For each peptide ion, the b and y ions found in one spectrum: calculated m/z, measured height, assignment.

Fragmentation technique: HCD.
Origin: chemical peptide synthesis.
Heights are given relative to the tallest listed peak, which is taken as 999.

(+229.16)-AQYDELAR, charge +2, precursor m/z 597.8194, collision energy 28
175.1190	470	y1
301.2073	150	b1
359.2401	280	y3
429.2659	140	b2
488.2827	999	y4
592.3292	100	b3
603.3097	50	y5
707.3562	919	b4
766.3730	80	y6
836.3987	410	b5
894.4316	130	y7
949.4828	240	b6
1020.5200	330	b7

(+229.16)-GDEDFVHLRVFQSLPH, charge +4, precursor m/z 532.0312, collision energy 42
156.0768	999	y1
253.1295	797	y2
287.1917	42	b1
366.2136	11	y3
402.2186	308	b2
411.8999	64	y10³⁺
433.5612	64	b9³⁺
453.2456	21	y4
466.5840	11	b10³⁺
515.2456	32	b7²⁺
515.6068	21	b11³⁺
531.2612	159	b3
548.8167	32	y9²⁺
558.2930	42	b12³⁺
571.7876	11	b8²⁺
575.3020	11	y14³⁺
581.3042	21	y5
617.3462	21	y10²⁺
646.2881	829	b4
649.8382	32	b9²⁺
699.3724	21	b10²⁺
772.9066	42	b11²⁺
793.3566	170	b5
836.9359	42	b12²⁺
880.4519	21	b13²⁺
892.4250	64	b6
1096.6262	11	y9

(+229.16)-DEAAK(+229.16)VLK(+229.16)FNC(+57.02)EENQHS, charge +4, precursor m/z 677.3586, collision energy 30
243.1088	609	y2
345.1971	97	b1
371.1674	24	y3
474.2397	49	b2
485.2103	49	y4
487.2896	122	b5²⁺
514.9989	244	b8³⁺
536.8238	97	b6²⁺
564.0217	146	b9³⁺
593.3658	49	b7²⁺
602.0361	195	b10³⁺
655.3796	195	b11³⁺
698.3938	292	b12³⁺
741.4080	366	b13³⁺
745.0648	24	y15³⁺
779.4223	634	b14³⁺
822.1085	999	b15³⁺
1168.6298	24	b14²⁺

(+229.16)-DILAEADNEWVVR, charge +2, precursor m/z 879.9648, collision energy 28
175.1190	559	y1
274.1874	110	y2
345.1971	999	b1
373.2558	90	y3
458.2812	799	b2
559.3351	480	y4
571.3653	759	b3
642.4024	430	b4
688.3777	30	y5
771.4450	470	b5
802.4206	979	y6
842.4821	150	b6
917.4476	130	y7
957.5090	599	b7
988.4847	280	y8
1071.5520	50	b8
1117.5272	170	y9
1188.5643	280	y10
1200.5946	270	b9
1301.6484	190	y11
1386.6738	40	b10
1414.7325	100	y12
1485.7423	50	b11
1584.8107	30	b12

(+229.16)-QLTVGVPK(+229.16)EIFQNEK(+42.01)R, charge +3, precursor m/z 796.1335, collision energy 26
175.1190	230	y1
345.2245	569	y2
358.2288	320	b1
471.3128	230	b2
572.3605	130	b3
588.3100	50	y4
641.4184	140	b8²⁺
671.4290	110	b4
705.9397	300	b9²⁺
716.3686	50	y5
728.4504	200	b5
762.4817	330	b10²⁺
780.4408	999	y10²⁺
827.5188	410	b6
829.9750	80	y11²⁺
836.0159	180	b11²⁺
858.4857	250	y12²⁺
863.4370	110	y6
900.0452	70	b12²⁺
908.0200	50	y13²⁺
957.0667	50	b13²⁺
958.5438	220	y14²⁺
976.5211	70	y7
1015.0858	220	y15²⁺
1021.5880	410	b14²⁺
1106.6407	160	b15²⁺
1559.8743	50	y10

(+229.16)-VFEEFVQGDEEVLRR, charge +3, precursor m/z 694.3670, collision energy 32
175.1190	372	y1
272.1899	186	y4²⁺
329.2386	163	b1
331.2201	23	y2
336.7112	186	y5²⁺
401.2325	999	y6²⁺
458.7460	46	y7²⁺
476.3070	70	b2
487.2567	93	y8²⁺
543.3726	23	y4
551.2860	93	y9²⁺
600.8202	46	y10²⁺
605.3496	139	b3
672.4152	46	y5
674.3544	279	y11²⁺
734.3922	534	b4
738.8757	116	y12²⁺
801.4577	70	y6
803.3970	46	y13²⁺
876.9312	302	y14²⁺
881.4606	534	b5
916.4847	23	y7
953.9910	372	b14²⁺
973.5061	116	y8
980.5291	279	b6
1101.5647	46	y9
1108.5876	70	b7
1280.6360	209	b9
1409.6786	23	b10
1538.7212	23	b11

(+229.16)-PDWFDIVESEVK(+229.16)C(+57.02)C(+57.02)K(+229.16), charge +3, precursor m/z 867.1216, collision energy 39
376.2757	719	y1
442.2499	999	b2
527.3011	100	y4²⁺
536.3064	140	y2
576.8353	230	y5²⁺
628.3292	190	b3
641.3566	50	y6²⁺
684.8726	210	y7²⁺
749.3939	130	y8²⁺
775.3976	120	b4
798.9281	110	y9²⁺
855.4702	290	y10²⁺
890.4246	549	b5
912.9836	100	y11²⁺
952.5139	70	b12²⁺
986.5178	80	y12²⁺
1003.5087	180	b6
1053.5950	110	y4
1079.5575	180	y13²⁺
1102.5770	90	b7
1152.6633	60	y5
1231.6196	60	b8
1368.7379	50	y7
1497.7805	40	y8

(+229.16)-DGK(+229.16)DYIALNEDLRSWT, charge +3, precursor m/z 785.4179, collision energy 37
120.0655	20	y1
306.1448	20	y2
345.1971	160	b1
380.2419	30	b3²⁺
402.2186	10	b2
437.7554	999	b4²⁺
519.2870	350	b5²⁺
549.2780	20	y4
575.8290	380	b6²⁺
611.3476	440	b7²⁺
662.3621	679	y5
667.8896	180	b8²⁺
724.9111	110	b9²⁺
777.3890	50	y6
789.4324	70	b10²⁺
846.9459	370	b11²⁺
874.5035	40	b4
903.4879	40	b12²⁺
906.4316	50	y7
1005.5283	60	y15²⁺
1020.4745	90	y8
1037.5668	20	b5
1133.5586	70	y9
1150.6509	10	b6
1204.5957	110	y10
1221.6880	20	b7
1317.6797	20	y11
1480.7430	70	y12

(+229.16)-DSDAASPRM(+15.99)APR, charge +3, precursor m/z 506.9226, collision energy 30
175.1190	70	y1
272.1717	50	y2
343.2088	60	y3
345.1971	40	b1
372.2027	40	y6²⁺
432.2292	30	b2
451.2373	20	y8²⁺
486.7558	999	y9²⁺
490.2442	30	y4
515.2618	80	b8²⁺
547.2561	929	b3
587.7853	70	y11²⁺
588.7795	60	b9²⁺
618.2932	220	b4
624.2980	100	b10²⁺
672.8244	50	b11²⁺
689.3303	240	b5
776.3624	90	b6

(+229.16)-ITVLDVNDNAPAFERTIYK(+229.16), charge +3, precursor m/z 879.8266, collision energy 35
343.2543	739	b1
376.2757	290	y1
444.3019	509	b2
455.2896	240	y5²⁺
519.8109	20	y6²⁺
539.3391	290	y2
543.3704	490	b3
593.3451	40	y7²⁺
628.8636	10	y8²⁺
652.4232	130	y3
656.4544	320	b4
677.3900	300	y9²⁺
712.9086	150	y10²⁺
753.4708	210	y4
769.9301	999	y11²⁺
771.4814	899	b5
827.4435	80	y12²⁺
870.5498	210	b6
884.4650	130	y13²⁺
909.5719	50	y5
933.9992	549	y14²⁺
943.0045	40	b15²⁺
984.5927	80	b7
991.5127	210	y15²⁺
993.5283	20	b16²⁺
1038.6145	30	y6
1048.0547	260	y16²⁺
1050.0703	20	b17²⁺
1097.5889	130	y17²⁺
1099.6196	330	b8
1131.6021	40	b18²⁺
1148.1128	370	y18²⁺
1185.6830	50	y7
1213.6626	100	b9
1256.7201	50	y8
1284.6997	130	b10
1353.7728	220	y9
1381.7524	60	b11
1424.8099	40	y10
1452.7896	10	b12
1538.8528	50	y11
1653.8798	20	y12
1767.9227	40	y13
1866.9911	20	y14
1982.0181	20	y15

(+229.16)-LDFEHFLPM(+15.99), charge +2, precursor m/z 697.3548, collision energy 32
166.0532	100	y1
263.1060	999	y2
343.2543	10	b1
376.1901	80	y3
436.2292	599	b5²⁺
458.2812	70	b2
509.7634	300	b6²⁺
566.3054	90	b7²⁺
605.3496	40	b3
734.3922	320	b4
871.4511	350	b5
1018.5195	440	b6
1131.6036	360	b7

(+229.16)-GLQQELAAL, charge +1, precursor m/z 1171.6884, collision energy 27
287.1917	20	b1
400.2757	100	b2
528.3343	230	b3
656.3929	240	b4
785.4355	579	b5
898.5195	719	b6
969.5566	999	b7
1040.5938	869	b8

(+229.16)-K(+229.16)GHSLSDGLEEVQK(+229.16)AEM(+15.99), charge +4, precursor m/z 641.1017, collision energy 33
166.0532	929	y1
290.1850	20	b4³⁺
294.2177	30	b1²⁺
295.0958	130	y2
366.1329	180	y3
391.2579	90	b3²⁺
414.2399	200	b8³⁺
426.2284	30	y5²⁺
434.7739	90	b4²⁺
451.9345	80	b9³⁺
475.7625	40	y6²⁺
491.3159	130	b5²⁺
494.9487	200	b10³⁺
534.8319	100	b6²⁺
537.9630	80	b11³⁺
587.4281	40	b1
592.3454	659	b7²⁺
613.6719	40	b13³⁺
620.8561	999	b8²⁺
677.3982	849	b9²⁺
723.3909	310	y4
732.7579	579	b14³⁺
741.9195	829	b10²⁺
756.4370	240	b15³⁺
799.4511	140	b16³⁺
806.4408	979	b11²⁺
851.4494	250	y5
855.9750	130	b12²⁺
920.0043	70	b13²⁺
1079.5604	40	y7